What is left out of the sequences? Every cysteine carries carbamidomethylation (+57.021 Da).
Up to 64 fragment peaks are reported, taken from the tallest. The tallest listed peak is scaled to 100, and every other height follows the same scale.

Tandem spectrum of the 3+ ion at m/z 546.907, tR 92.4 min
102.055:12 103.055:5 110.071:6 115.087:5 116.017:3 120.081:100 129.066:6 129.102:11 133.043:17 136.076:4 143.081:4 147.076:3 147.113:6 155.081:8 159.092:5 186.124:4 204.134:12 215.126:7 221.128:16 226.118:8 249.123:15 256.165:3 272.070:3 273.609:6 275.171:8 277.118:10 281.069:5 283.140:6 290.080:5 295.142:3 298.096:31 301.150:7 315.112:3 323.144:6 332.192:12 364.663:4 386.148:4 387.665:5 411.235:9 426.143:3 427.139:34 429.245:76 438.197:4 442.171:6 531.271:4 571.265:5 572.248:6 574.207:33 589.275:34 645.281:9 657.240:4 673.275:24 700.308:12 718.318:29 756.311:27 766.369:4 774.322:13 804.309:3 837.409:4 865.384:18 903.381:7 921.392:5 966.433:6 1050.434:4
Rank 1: CHEFVTFECPGAGK
Confidence in the match: 0.99
Modified residues: only the fixed ones | Calculated monoisotopic mass: 1637.6966 Da | Share of listed intensity explained: 86%
Peak assignments: 102.06 imm(E), 110.07 imm(H), 120.08 imm(F), 129.07 GA internal, 129.10 y1-H2O, 133.04 a1, 147.11 y1, 155.08 PG internal, 186.12 y2-H2O, 204.13 y2, 215.13 y5^2, 221.13 TF-CO internal, 226.12 PGA internal, 249.12 TF internal, 272.07 EC-H2O internal, 275.17 y3, 277.12 EF internal, 283.14 PGAG internal, 290.08 EC internal, 295.14 y6^2, 298.10 b2, 315.11 CPG internal, 332.19 y4, 386.15 CPGA internal, 387.67 b6^2, 427.14 b3, 429.25 y5, 572.25 y6-NH3, 574.21 b4, 589.28 y6, 645.28 a5, 673.28 b5, 700.31 y7-H2O, 718.32 y7, 756.31 b6-H2O, 774.32 b6, 865.38 y8, 903.38 b7-H2O, 921.39 b7, 966.43 y9, 1050.43 b8

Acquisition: The origin of the sample is Homo sapiens. Conditions of this sample: material: brain; extract: sarkosyl-insoluble fraction; clinical group: Parkinson's disease; method: label-free LC-MS/MS, Q Exactive Plus. Proteolysis was carried out with trypsin. MS/MS fragmentation: HCD.